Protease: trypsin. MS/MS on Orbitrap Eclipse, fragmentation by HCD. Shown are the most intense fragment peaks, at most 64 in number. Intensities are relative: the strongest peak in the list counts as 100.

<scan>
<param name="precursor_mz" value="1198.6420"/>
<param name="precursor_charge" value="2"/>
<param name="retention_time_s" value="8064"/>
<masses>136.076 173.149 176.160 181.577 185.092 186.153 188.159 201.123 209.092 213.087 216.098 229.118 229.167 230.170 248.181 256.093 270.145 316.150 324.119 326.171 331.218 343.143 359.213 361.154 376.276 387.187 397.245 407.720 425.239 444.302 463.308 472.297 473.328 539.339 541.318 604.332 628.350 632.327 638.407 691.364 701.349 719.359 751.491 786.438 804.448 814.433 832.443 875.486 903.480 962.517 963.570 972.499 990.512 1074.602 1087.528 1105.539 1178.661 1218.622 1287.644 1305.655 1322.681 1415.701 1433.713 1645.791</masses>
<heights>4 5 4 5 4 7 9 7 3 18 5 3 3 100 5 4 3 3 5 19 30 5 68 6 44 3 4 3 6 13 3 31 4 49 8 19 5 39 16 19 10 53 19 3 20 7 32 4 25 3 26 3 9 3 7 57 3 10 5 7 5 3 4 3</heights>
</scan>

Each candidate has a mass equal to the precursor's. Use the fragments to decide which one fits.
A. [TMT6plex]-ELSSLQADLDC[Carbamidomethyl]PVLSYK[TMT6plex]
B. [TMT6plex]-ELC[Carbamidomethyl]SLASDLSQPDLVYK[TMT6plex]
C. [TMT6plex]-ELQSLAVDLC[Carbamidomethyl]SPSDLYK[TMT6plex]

B, peptide [TMT6plex]-ELC[Carbamidomethyl]SLASDLSQPDLVYK[TMT6plex]. How many b and y ions match? 4 for A, 18 for B and 4 for C.

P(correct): 0.99
Peak identities: immonium Y 136.076; int PD-28 185.092; int SL 201.123; int PD 213.087; int SQ 216.098; int DL 229.118; intact tag 230.170; int SDL 316.150; int PDL 326.171; a_1 331.218; int LC[Carbamidomethyl]S-18 343.143; b_1 359.213; int LC[Carbamidomethyl]S 361.154; y_1 376.276; int LASD 387.187; int PDLV 425.239; a_2 444.302; b_2 472.297; y_2 539.339; a_3 604.332; b_3 632.327; y_3 638.407; a_4 691.364; b_4-18 701.349; b_4 719.359; y_4 751.491; a_5 804.448; b_5-18 814.433; b_5 832.443; a_6 875.486; b_6 903.480; a_7 962.517; y_6 963.570; b_7-18 972.499; b_7 990.512; y_7-17 1074.602; b_8-18 1087.528; b_8 1105.539; y_8 1178.661; b_9 1218.622; b_10-18 1287.644; b_10 1305.655; b_11-18 1415.701; b_11 1433.713; b_13 1645.791